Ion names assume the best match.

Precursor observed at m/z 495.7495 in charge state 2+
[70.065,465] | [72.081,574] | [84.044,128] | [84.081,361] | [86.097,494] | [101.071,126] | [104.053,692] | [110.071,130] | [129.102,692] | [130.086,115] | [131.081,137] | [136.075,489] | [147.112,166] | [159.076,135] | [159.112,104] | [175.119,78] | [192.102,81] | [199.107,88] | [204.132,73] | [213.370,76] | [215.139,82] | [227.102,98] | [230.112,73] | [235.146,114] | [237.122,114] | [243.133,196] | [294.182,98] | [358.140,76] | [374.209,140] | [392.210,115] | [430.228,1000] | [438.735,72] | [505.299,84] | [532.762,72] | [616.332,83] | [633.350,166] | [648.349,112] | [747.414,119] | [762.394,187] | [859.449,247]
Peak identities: 147.112: y1+ +K, 204.132: y2+ +G, 392.210: y4+ +ST, 505.299: y5+ +L, 633.350: y6+ +Q, 762.394: y7+ +E, 859.449: y8+ +P, 430.228: y8++, 358.140: b3+ +MPE, 129.102: y1-H2O+, 130.086: y1-NH3+, 374.209: y4-H2O+, 616.332: y6-NH3+, 131.081: internal TG-CO, 159.076: internal TG, 199.107: internal PE-CO, 227.102: internal PE, 70.065: imm. P, 84.044: imm. E-H2O, 84.081: imm. K-NH3, 86.097: imm. L/I, 101.071: imm. Q, 104.053: imm. M
Best candidate: MPEQLSTGK (near certain, 99%)
Modified residues: none
Chemical formula: C41H71N11O15S
Calculated monoisotopic mass: 989.4852 Da
Error: -0.7 ppm
Share of listed intensity explained: 69%
Residues whose order the peaks leave open: S6-T7

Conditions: Taxon: Maribacter sp. MAR_2009_72. The study asks how particle-associated Maribacter strains degrade laminarin without a canonical polysaccharide utilization locus. Maribacter sp. MAR_2009_72 was grown on limiting casamino acids alone or with added laminarin, glucose or galactose, in triplicate cultures, and whole-cell proteomes were compared. Proteins were cut into peptides with trypsin. How were the spectra acquired? On Q Exactive HF, using HCD.